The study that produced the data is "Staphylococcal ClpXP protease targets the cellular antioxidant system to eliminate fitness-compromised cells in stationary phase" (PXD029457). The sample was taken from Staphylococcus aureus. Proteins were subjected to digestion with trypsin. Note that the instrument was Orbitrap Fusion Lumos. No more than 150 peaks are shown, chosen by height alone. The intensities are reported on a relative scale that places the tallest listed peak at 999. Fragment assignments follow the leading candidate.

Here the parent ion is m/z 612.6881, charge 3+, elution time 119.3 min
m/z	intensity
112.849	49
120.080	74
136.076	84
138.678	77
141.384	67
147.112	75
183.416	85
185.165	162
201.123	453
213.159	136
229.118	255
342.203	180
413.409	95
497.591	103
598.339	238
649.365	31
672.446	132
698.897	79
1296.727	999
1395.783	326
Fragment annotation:
* 1296.727 = y12
* 201.123 = a2
* 1395.783 = y13
* 229.118 = b2
* 598.339 = y11^2+
* 342.203 = b3
* 185.165 = IV-CO internal
* 213.159 = IV internal
* 147.112 = y1
Best match: DIIVVTN(deam)GLTHVEALLK
Confidence in the match: moderate, 80%